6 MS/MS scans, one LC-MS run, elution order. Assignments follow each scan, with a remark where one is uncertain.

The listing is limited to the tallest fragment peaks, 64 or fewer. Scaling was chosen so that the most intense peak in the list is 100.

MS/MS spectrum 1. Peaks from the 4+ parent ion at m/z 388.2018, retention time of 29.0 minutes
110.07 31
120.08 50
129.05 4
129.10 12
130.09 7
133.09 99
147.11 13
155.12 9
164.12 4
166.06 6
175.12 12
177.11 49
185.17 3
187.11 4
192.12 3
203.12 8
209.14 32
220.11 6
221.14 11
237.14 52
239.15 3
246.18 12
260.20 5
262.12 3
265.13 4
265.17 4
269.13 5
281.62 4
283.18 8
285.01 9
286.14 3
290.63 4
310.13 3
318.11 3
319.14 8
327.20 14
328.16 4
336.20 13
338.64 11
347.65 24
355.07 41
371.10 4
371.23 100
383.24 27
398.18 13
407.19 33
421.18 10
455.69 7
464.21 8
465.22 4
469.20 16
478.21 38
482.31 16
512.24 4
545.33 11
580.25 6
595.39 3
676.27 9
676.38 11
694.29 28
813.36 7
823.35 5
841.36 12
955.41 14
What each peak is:
- 110.07: imm H
- 120.08: imm F
- 129.10: y1-H2O
- 130.09: y1-NH3
- 147.11: y1
- 192.12: y3²⁺
- 246.18: y2
- 262.12: internal GGF
- 281.62: b4-H2O²⁺
- 290.63: b4²⁺
- 310.13: b5-H2O²⁺
- 319.14: b5²⁺
- 327.20: internal NIV
- 328.16: b2
- 336.20: internal VHV
- 338.64: b6-H2O²⁺
- 347.65: b6²⁺
- 383.24: y3
- 421.18: b7²⁺
- 465.22: b3
- 469.20: b8-H2O²⁺
- 478.21: b8²⁺
- 482.31: y4
- 580.25: b4
- 595.39: y5
- 676.27: b6-H2O
- 694.29: b6
- 813.36: a7
- 823.35: b7-H2O
- 841.36: b7
- 955.41: b8
Best hit: [Acetyl]-ERHDGGFNIVHVK
Confidence in the match: 70%
Other possibilities: another sequence or form [30%]
Neutral mass: 1548.778 Da

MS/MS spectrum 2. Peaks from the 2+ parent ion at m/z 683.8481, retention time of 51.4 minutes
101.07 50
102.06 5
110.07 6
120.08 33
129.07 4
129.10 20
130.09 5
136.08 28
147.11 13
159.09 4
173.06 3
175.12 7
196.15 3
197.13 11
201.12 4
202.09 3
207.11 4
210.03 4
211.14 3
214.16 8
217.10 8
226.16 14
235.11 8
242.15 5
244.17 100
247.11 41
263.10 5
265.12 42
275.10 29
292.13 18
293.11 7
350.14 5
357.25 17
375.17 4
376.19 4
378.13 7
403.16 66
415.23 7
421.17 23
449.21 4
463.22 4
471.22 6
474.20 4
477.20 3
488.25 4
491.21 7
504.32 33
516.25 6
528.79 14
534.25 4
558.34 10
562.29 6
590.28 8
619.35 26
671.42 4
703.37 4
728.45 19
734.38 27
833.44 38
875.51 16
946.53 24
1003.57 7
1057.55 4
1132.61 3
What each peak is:
- 101.07: imm Q
- 102.06: a1
- 120.08: imm F
- 129.10: y1-H2O
- 130.09: y1-NH3
- 136.08: imm Y
- 147.11: y1
- 211.14: internal LP
- 214.16: internal QI-CO
- 226.16: y2-H2O
- 235.11: internal N[Deamidated]F-CO
- 242.15: internal QI
- 244.17: y2
- 263.10: internal N[Deamidated]F
- 265.12: a2
- 275.10: b2-H2O
- 292.13: internal YQ
- 293.11: b2
- 357.25: y3
- 376.19: internal N[Deamidated]FL
- 378.13: internal DN[Deamidated]F
- 403.16: b3-H2O
- 421.17: b3
- 477.20: internal VDN[Deamidated]F
- 491.21: internal DN[Deamidated]FL
- 504.32: y4
- 516.25: b4-H2O
- 528.79: y9-H2O²⁺
- 534.25: b4
- 619.35: y5
- 734.38: y6
- 833.44: y7
- 946.53: y8
- 1057.55: y9-NH3
Best hit: EYQIVDN[Deamidated]FLPK
Confidence in the match: 99%
Neutral mass: 1365.682 Da

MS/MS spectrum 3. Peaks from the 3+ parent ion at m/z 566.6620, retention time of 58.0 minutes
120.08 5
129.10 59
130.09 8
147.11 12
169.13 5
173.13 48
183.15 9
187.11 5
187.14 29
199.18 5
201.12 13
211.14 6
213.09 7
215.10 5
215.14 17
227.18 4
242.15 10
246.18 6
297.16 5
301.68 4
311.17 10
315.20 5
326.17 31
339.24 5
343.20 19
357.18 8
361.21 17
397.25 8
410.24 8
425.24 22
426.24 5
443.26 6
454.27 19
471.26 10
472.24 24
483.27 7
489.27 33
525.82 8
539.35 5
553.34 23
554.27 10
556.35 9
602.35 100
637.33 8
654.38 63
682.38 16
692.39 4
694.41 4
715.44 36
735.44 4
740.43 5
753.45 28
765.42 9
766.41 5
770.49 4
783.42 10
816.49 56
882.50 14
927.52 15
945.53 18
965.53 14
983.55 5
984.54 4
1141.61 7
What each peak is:
- 129.10: y1-H2O
- 130.09: y1-NH3
- 147.11: y1
- 173.13: a2
- 183.15: internal PL-CO
- 187.11: internal DV-CO
- 187.14: internal TI-CO
- 199.18: internal II-CO
- 201.12: b2
- 211.14: internal PL
- 215.10: internal DV
- 215.14: internal TI
- 227.18: internal II
- 242.15: internal IQ
- 246.18: y2
- 301.68: y5²⁺
- 326.17: internal PLD
- 339.24: internal IKP
- 343.20: y3-H2O
- 357.18: internal IQS[Formyl]
- 361.21: y3
- 425.24: internal PLDV
- 454.27: internal KPLD
- 471.26: y4-H2O
- 472.24: y4-NH3
- 483.27: b9-H2O²⁺
- 489.27: y4
- 539.35: b5
- 602.35: y5
- 654.38: b6
- 715.44: y6
- 735.44: b7-H2O
- 740.43: y13-H2O²⁺
- 753.45: b7
- 816.49: y7
- 882.50: b8
- 927.52: y8-H2O
- 945.53: y8
- 965.53: b9-H2O
- 1141.61: y10-H2O
Best hit: SIKPLDVETIIQS[Formyl]VK
Confidence in the match: 90%
Neutral mass: 1696.964 Da

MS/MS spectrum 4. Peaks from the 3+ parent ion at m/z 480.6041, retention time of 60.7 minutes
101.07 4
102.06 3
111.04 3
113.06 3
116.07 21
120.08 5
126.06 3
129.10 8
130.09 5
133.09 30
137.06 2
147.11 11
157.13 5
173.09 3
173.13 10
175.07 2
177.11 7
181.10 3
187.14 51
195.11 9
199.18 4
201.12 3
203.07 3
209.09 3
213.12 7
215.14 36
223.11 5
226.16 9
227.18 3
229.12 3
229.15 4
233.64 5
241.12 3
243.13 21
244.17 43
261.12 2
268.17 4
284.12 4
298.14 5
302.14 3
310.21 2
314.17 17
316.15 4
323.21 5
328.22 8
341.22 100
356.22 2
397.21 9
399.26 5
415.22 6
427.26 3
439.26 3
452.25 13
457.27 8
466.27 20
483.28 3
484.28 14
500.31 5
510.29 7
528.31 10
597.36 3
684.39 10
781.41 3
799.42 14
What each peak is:
- 102.06: imm E
- 129.10: y1-H2O
- 130.09: y1-NH3
- 147.11: y1
- 173.13: internal SI-CO
- 175.07: internal DS-CO
- 187.14: a2
- 195.11: internal PP
- 199.18: internal LL-CO
- 201.12: internal SI
- 203.07: internal DS
- 213.12: internal E[Methyl]P-CO
- 215.14: b2
- 223.11: internal E[Methyl]P-H2O
- 226.16: y2-H2O
- 227.18: internal LL
- 229.12: internal ID
- 233.64: y4-H2O²⁺
- 241.12: internal E[Methyl]P
- 243.13: internal LE
- 244.17: y2
- 298.14: internal IDS-H2O
- 310.21: b3-H2O
- 314.17: internal LEA
- 316.15: internal IDS
- 323.21: y3-H2O
- 328.22: b3
- 341.22: y3
- 356.22: internal LLE
- 427.26: internal LLEA
- 439.26: b4-H2O
- 457.27: b4
- 466.27: y4-H2O
- 484.28: y4
- 500.31: a5
- 510.29: b5-H2O
- 528.31: b5
- 597.36: y5
- 684.39: y6
- 781.41: y7-H2O
- 799.42: y7
Best hit: TLLEAIDSIE[Methyl]PPK
Confidence in the match: 90%
Neutral mass: 1438.790 Da

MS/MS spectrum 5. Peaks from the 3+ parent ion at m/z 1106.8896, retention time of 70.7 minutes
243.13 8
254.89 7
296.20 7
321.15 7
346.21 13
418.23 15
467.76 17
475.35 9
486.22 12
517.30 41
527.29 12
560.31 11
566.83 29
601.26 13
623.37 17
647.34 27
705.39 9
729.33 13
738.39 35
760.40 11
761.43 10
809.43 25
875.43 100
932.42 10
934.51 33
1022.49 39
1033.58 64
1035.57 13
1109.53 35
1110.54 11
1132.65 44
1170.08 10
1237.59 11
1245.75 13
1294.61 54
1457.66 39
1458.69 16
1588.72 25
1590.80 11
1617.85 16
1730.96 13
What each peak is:
- 243.13: internal LE
- 346.21: y3
- 418.23: b8²⁺
- 467.76: b9²⁺
- 486.22: internal LENE
- 517.30: b10²⁺
- 527.29: b5
- 560.31: y5
- 566.83: b11²⁺
- 601.26: internal PMSE[Methyl]AA
- 623.37: b12²⁺
- 647.34: y6
- 738.39: b7
- 809.43: b15²⁺
- 875.43: y8
- 934.51: b9
- 1022.49: y9
- 1033.58: b10
- 1109.53: y10
- 1132.65: b11
- 1237.59: y11
- 1245.75: b12
- 1294.61: y12
- 1457.66: y13
- 1588.72: y14
- 1617.85: b15
- 1730.96: b16
Best hit: AAIRDPNPVVVLENELMYGQSFPMSE[Methyl]AAQK
Confidence in the match: 85%
Other possibilities: another sequence or form [15%]
Neutral mass: 3317.647 Da

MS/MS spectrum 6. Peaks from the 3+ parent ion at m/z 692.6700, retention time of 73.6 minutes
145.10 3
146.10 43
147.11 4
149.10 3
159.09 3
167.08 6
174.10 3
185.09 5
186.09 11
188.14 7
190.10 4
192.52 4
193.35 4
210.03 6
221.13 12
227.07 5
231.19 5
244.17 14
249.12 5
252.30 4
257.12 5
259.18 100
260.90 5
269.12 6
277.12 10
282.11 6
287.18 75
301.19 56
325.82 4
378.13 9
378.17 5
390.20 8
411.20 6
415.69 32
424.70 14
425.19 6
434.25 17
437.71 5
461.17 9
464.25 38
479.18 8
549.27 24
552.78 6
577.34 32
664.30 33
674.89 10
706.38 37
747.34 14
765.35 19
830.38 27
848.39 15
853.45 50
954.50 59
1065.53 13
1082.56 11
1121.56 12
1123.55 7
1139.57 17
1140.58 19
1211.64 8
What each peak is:
- 147.11: y1
- 186.09: internal GQ
- 221.13: internal TF-CO
- 244.17: y2
- 249.12: internal TF
- 257.12: internal AGQ
- 259.18: a2
- 277.12: internal FE
- 287.18: b2
- 301.19: y3
- 378.13: internal FDD
- 390.20: internal FEL
- 434.25: b3
- 464.25: y4
- 479.18: internal FDDT
- 549.27: b4
- 577.34: y5
- 664.30: b5
- 706.38: y6
- 747.34: b6-H2O
- 765.35: b6
- 848.39: b7-H2O
- 853.45: y7
- 954.50: y8
- 1065.53: y9-NH3
- 1082.56: y9
- 1121.56: y10-H2O
- 1139.57: y10
- 1140.58: y10 iso1
Best hit: [Delta:H(2)C(2)]-IFFDDTTAGQTFELYGPK
Confidence in the match: 90%
Neutral mass: 2074.988 Da

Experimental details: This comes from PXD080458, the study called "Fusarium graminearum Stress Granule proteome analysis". Organism: Fusarium graminearum. The protease used was trypsin. What were the spectra measured on? Q Exactive.